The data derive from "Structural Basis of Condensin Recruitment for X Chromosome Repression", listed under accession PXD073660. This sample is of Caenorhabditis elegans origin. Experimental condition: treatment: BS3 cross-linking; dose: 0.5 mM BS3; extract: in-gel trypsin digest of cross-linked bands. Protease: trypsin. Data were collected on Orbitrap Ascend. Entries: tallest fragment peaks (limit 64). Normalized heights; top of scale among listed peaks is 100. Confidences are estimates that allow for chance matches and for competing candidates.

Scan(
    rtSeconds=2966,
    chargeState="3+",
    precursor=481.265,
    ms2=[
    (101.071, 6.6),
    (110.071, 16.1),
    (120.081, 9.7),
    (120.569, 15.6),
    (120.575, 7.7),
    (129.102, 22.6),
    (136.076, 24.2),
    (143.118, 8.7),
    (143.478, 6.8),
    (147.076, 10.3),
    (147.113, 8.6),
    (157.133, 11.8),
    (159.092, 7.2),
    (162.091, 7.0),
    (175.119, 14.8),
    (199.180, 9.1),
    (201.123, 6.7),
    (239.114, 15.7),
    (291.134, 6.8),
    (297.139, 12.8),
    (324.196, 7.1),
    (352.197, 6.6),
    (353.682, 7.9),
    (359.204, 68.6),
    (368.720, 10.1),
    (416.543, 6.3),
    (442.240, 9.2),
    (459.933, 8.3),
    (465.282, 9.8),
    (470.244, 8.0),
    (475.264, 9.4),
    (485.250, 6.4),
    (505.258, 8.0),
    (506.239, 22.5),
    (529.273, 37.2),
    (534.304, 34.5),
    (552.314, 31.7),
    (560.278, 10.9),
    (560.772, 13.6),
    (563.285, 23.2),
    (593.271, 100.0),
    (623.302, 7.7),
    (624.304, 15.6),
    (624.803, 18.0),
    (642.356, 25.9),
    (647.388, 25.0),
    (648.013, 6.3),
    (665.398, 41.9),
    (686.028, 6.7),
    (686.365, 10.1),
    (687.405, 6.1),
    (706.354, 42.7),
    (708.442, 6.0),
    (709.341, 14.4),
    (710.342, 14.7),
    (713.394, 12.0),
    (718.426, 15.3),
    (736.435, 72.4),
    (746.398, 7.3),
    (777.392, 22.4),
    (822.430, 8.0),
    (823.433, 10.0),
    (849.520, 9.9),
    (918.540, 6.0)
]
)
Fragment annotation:
* 175.12 = y1 +R
* 359.20 = y3 +PS
* 506.24 = y4 +M[Oxidation]
* 593.27 = y5 +S
* 297.14 = y5 2+
* 706.35 = y6 +L
* 353.68 = y6 2+
* 777.39 = y7 +A
* 239.11 = b2 +HT
* 352.20 = b3 +L
* 465.28 = b4 +L
* 552.31 = b5 +S
* 665.40 = b6 +L
* 736.44 = b7 +A
* 368.72 = b7 2+
* 849.52 = b8 +L
* 442.24 = y4-CH4SO
* 529.27 = y5-CH4SO
* 642.36 = y6-CH4SO
* 713.39 = y7-CH4SO
* 534.30 = b5-H2O
* 647.39 = b6-H2O
* 324.20 = b6-H2O 2+
* 718.43 = b7-H2O
* 918.54 = b9-H2O
* 708.44 = a7
* 459.93 = precursor-CH4SO 3+
* 475.26 = precursor-H2O 3+
* 201.12 = internal LS
* 110.07 = imm. H
Ranked matches:
1. HTLLSLALSM[Oxidation]PSR - 0.99
Elemental formula: C62H108N18O19S; Calculated mass: 1440.7759 Da; Explained intensity: 66%; Bond coverage: 10 of 12; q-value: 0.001; Termini: one end was not made by the enzyme